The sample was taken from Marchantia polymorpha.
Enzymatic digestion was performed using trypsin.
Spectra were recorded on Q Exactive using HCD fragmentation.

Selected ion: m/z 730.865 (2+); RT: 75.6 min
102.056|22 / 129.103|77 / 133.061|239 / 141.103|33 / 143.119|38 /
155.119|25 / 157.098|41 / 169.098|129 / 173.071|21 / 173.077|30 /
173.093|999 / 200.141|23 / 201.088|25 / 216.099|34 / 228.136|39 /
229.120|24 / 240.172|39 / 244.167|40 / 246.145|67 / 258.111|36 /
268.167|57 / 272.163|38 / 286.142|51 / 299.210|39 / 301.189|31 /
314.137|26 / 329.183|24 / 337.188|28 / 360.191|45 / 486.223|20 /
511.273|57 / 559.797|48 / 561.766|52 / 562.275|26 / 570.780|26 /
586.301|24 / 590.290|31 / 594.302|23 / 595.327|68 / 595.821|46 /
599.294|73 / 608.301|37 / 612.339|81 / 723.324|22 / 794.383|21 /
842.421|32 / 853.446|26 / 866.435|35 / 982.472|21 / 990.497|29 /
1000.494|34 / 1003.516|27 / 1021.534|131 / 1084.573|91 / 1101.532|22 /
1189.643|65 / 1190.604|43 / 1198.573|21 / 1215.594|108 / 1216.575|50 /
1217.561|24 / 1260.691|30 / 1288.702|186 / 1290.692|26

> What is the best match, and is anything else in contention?
VGEAEKDLGTTGGIN
Match confidence: near certain

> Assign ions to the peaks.
102.056 E immonium; 129.103 a_2; 133.061 y_1; 157.098 b_2; 216.099 TGG internal; 228.136 y_2-H2O; 229.120 y_2-NH3; 246.145 y_2; 258.111 GEA internal; 272.163 LGT internal; 286.142 b_3; 329.183 AEK internal; 360.191 y_4; 486.223 b_5; 570.780 b_12-H2O++; 599.294 b_13-H2O++; 608.301 b_13++; 842.421 b_8; 1000.494 b_10; 1198.573 b_13-NH3; 1215.594 b_13

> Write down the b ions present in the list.
b2, b3, b5, b8, b10 and b13.

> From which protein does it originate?
Importin subunit alpha (AXG93_154s1720, A0A176VIB3), residues 442 to 456.